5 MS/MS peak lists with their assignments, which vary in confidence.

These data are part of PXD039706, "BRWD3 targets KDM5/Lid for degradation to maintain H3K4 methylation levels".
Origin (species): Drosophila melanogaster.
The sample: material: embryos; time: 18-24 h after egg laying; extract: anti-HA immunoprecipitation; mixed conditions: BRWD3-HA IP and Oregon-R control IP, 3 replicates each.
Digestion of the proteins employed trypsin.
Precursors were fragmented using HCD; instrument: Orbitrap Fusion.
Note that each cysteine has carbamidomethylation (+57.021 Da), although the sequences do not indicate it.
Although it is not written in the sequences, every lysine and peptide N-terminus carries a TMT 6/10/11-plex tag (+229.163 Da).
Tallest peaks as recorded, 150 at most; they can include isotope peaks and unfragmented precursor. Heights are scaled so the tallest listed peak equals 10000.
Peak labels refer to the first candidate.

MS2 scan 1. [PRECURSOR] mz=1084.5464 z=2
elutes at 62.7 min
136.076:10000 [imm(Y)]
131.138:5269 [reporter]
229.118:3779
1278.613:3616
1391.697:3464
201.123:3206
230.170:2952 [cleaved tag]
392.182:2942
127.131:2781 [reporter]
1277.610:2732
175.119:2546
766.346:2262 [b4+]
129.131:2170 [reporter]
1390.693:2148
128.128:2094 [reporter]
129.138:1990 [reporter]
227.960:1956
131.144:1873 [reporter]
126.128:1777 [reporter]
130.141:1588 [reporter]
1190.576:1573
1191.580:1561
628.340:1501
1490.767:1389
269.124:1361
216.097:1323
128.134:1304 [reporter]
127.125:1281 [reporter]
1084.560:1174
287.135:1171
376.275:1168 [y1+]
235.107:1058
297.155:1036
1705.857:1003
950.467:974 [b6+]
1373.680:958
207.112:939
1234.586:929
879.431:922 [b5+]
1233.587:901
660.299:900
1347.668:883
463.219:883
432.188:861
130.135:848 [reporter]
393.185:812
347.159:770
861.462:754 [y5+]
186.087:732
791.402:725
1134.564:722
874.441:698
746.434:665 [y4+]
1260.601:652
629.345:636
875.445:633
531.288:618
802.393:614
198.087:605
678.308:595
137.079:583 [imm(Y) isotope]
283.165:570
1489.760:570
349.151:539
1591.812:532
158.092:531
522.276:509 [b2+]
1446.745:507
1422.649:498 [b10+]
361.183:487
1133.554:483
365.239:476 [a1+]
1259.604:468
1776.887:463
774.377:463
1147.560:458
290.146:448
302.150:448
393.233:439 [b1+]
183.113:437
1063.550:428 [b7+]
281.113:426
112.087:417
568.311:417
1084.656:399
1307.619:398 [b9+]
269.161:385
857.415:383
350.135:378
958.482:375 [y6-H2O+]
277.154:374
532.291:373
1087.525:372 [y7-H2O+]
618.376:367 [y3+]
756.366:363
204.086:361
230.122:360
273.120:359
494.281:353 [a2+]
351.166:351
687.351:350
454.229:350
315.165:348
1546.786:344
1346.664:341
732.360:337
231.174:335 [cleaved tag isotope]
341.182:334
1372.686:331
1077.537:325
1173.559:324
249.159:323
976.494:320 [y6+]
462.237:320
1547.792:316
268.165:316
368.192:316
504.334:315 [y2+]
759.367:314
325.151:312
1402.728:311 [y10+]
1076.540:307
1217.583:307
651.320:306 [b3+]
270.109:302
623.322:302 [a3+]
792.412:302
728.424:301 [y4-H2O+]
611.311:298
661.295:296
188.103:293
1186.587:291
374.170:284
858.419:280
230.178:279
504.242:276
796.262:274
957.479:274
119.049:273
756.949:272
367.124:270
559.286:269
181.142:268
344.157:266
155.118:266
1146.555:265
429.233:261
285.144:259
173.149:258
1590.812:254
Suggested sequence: YEEDLALT[Formyl]DDQNQK
How sure: 0.75
Lower-ranked matches: none
Observed mass: 2167.078 Da

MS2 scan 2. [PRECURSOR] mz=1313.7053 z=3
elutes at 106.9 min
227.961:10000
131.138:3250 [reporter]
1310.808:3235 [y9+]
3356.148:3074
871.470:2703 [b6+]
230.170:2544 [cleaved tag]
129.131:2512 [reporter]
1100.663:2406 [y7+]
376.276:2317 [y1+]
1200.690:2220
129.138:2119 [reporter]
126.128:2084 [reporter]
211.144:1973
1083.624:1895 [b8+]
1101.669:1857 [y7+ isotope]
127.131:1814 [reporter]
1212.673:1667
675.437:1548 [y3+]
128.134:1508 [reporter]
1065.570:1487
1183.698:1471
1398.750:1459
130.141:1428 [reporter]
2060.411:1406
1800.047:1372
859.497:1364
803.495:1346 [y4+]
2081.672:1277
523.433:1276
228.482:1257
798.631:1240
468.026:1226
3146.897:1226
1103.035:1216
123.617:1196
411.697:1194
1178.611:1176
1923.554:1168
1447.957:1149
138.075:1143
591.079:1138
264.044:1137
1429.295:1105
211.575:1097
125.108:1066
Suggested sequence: LDNALDVLQGEPLVLECCVDGSPLPTVQWLK at M+2
How sure: 0.35
Lower-ranked matches: LDNALDVLQ[Deamidated]GEPLVLECCVDGSPLPTVQWLK at M+1 (0.20)
Observed mass: 3938.094 Da (M+2 peak)

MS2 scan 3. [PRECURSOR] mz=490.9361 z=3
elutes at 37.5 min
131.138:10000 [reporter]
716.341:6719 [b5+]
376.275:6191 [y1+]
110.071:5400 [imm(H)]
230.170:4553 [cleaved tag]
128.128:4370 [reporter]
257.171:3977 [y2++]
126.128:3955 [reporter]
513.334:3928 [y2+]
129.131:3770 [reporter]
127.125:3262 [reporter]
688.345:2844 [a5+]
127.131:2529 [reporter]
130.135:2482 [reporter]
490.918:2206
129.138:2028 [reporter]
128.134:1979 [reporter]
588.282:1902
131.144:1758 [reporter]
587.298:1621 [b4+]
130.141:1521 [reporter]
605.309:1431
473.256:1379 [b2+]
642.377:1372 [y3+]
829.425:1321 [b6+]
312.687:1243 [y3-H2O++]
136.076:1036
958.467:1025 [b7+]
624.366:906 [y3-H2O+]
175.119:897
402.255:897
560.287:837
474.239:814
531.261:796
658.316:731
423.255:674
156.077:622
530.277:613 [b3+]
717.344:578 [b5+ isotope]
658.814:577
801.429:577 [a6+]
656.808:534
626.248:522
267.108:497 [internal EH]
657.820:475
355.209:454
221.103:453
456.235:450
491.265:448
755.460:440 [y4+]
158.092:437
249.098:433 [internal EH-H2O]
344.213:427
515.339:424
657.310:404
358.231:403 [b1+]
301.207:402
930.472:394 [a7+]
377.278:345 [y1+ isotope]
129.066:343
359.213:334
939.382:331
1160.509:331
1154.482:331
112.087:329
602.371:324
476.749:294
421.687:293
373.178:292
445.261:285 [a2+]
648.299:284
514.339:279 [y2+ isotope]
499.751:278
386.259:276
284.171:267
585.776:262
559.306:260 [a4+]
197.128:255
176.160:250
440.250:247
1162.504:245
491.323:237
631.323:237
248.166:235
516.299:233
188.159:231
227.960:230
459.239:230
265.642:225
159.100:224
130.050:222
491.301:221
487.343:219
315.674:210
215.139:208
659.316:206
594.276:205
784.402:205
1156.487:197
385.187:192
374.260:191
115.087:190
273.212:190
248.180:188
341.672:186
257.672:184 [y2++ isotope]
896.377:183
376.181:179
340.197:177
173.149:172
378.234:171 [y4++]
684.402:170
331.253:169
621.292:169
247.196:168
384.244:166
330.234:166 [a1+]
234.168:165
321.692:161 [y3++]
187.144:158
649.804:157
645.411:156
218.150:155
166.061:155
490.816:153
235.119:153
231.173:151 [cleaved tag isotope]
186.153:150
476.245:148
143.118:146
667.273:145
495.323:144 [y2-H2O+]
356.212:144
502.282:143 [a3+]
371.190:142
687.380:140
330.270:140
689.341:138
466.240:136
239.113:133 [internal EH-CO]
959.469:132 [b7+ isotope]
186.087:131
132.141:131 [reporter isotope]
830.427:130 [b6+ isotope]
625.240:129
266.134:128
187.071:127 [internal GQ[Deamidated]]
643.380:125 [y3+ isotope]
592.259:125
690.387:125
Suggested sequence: QDGGQ[Deamidated]LEHK
How sure: 0.80
Lower-ranked matches: Q[Deamidated]DGGQLEHK (0.15)
Observed mass: 1469.786 Da

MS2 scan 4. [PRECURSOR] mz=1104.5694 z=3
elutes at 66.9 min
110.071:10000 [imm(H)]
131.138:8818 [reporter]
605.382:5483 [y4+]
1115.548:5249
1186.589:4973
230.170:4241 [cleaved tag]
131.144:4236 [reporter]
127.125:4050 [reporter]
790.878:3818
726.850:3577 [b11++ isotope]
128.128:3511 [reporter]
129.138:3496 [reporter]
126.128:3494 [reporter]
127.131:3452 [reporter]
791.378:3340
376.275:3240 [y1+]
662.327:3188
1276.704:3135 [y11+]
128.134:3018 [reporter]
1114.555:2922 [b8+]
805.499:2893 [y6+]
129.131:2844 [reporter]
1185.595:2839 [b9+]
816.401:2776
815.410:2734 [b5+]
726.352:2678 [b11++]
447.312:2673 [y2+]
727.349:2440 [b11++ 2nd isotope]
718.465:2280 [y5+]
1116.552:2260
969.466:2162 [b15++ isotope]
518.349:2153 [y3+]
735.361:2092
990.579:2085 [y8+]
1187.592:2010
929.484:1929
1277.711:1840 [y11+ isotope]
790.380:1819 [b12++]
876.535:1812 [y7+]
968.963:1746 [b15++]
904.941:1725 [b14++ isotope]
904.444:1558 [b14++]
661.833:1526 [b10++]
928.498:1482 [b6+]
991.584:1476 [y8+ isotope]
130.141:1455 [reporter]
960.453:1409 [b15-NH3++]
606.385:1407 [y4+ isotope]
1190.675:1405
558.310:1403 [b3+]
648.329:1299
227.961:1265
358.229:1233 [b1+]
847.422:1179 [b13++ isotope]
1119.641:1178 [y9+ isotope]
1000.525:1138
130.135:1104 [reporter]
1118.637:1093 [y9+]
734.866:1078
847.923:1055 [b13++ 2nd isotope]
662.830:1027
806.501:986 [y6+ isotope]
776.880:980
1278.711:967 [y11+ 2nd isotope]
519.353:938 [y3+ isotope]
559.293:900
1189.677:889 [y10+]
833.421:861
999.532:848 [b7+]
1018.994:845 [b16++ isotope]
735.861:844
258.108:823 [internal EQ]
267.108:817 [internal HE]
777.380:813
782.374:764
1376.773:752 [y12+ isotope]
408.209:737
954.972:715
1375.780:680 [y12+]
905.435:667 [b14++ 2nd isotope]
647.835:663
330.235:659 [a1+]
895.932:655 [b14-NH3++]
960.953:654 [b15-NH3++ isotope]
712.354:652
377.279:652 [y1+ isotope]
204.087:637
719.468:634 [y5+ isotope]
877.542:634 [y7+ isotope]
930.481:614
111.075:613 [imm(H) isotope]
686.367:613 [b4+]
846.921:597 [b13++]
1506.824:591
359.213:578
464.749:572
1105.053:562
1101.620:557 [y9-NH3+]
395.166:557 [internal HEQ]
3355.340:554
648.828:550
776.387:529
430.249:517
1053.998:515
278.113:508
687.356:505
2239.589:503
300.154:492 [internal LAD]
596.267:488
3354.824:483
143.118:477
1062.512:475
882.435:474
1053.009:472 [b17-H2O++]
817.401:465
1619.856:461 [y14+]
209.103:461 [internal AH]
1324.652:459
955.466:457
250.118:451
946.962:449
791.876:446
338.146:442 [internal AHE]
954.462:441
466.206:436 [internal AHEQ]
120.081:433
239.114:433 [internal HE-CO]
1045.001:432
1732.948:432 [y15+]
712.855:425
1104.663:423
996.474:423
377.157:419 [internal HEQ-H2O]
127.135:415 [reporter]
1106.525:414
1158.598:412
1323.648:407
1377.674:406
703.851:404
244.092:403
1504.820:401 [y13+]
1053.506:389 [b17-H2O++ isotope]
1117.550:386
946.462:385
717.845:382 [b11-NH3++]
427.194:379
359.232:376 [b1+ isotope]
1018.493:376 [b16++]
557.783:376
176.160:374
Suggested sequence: QAEQELADAHEQLN[Deamidated]EVSAQNASISAAK
How sure: 0.75
Lower-ranked matches: QAEQELADAHEQLNEVSAQNASISAAK at M+1 (0.05); QAEQELADAHEQ[Deamidated]LNEVSAQNASISAAK (0.05)
Observed mass: 3310.686 Da

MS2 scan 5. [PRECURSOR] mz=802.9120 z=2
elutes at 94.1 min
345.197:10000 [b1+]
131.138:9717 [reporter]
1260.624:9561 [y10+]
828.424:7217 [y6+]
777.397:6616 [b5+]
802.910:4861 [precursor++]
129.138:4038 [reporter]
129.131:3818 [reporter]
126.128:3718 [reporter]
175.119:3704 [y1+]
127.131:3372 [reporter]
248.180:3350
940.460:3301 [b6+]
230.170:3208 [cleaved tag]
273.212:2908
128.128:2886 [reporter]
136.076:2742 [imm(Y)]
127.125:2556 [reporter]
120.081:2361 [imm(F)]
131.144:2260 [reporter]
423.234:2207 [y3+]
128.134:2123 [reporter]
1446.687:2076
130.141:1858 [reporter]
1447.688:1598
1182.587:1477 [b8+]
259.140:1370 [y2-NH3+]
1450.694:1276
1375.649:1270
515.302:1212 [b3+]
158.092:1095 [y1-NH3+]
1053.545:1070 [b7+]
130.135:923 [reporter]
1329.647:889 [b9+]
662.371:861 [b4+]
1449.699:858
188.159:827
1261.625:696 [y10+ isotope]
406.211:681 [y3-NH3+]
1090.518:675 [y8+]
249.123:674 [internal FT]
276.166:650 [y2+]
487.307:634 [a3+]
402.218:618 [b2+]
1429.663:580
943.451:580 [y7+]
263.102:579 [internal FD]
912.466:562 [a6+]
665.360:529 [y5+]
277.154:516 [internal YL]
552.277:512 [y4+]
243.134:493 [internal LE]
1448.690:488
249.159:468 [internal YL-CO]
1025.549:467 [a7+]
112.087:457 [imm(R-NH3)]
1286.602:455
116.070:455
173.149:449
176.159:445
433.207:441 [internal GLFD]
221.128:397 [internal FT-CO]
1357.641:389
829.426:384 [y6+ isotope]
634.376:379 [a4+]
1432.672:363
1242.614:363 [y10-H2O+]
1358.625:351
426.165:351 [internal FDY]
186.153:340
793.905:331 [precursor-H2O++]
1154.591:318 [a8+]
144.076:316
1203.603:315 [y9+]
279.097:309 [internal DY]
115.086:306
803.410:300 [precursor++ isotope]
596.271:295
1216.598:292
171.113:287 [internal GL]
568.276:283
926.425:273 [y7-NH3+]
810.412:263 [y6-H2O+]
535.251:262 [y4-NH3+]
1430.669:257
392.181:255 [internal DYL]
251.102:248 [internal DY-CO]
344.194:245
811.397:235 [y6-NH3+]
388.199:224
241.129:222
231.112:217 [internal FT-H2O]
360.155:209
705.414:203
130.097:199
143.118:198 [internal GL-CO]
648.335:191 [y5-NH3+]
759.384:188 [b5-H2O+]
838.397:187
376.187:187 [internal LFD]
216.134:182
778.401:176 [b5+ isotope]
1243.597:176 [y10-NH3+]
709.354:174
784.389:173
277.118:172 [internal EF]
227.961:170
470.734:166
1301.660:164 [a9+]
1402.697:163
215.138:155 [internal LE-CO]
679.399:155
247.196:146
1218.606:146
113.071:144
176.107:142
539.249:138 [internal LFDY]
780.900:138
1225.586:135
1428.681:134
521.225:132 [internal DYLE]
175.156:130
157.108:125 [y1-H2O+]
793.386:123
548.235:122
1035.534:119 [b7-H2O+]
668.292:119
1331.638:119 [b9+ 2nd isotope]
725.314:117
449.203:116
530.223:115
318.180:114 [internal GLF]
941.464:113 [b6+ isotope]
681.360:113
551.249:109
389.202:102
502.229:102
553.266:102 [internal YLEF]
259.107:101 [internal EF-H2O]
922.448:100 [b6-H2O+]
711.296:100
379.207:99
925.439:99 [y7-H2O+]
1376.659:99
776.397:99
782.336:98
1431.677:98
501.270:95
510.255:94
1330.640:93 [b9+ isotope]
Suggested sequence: N[Deamidated]GLFDYLEFTR
How sure: 0.99
Lower-ranked matches: none
Modified residues: deamidation on N1 | Monoisotopic mass: 1603.8085 Da | Explained intensity: 82% | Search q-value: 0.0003 | Protein: Myosin regulatory light chain sqh (sqh, P40423) | Observed mass: 1603.809 Da